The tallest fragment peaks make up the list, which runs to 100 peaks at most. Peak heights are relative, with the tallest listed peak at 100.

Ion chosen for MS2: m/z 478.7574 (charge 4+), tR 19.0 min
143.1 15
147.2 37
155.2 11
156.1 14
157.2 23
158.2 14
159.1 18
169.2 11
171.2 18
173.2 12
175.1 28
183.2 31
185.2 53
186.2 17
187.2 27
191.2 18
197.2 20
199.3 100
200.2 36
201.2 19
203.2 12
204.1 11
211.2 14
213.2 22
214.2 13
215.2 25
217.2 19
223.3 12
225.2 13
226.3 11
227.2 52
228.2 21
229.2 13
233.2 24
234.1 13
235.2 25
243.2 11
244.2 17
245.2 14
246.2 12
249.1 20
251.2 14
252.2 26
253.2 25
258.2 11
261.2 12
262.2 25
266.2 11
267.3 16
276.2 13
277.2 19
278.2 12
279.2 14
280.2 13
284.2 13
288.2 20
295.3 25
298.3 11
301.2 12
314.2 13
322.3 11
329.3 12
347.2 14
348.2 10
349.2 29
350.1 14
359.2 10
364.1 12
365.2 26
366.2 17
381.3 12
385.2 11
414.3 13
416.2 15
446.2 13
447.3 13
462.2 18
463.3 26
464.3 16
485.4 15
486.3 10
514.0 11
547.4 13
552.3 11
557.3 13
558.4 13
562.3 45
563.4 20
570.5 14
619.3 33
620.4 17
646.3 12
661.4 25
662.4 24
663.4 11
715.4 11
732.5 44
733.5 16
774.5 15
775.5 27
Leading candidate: LNHKPFTYHIVVNSDK
Chance of being right: 0.99
Other contenders: nothing close
Formula: C88H134N24O24
Precursor error: +0.1 ppm
Matched intensity: 17%
Protein's organism: Apis mellifera
Observed mass: 1911.000 Da
Residues the ladder does not order: L1-H3, K4-H9
Peak assignments: 147.2 -> y1 | 183.2 -> b3 2+ | 211.2 -> b2-NH3 | 244.2 -> y2-H2O | 262.2 -> y2 | 347.2 -> b3-H2O | 349.2 -> y3 | 365.2 -> b3 | 463.3 -> y4 | 562.3 -> y5 | 563.4 -> y5 iso1 | 661.4 -> y6 | 774.5 -> y7

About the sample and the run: The biological material was derived from Apis mellifera. The study maps the cell surface proteome (surfaceome) of honey bee hemocytes to catalogue proteins that mediate immune cell interactions. Hemocytes were shaved with trypsin to release surface peptides, which were analysed by shotgun proteomics alongside transcriptomics. Sample details: material: hemocytes; extract: cell-surface tryptic shaving peptides. Digestion: trypsin. These are HCD spectra acquired on Orbitrap Exploris 240. Fragment masses are of low resolution, good to about 0.5 m/z.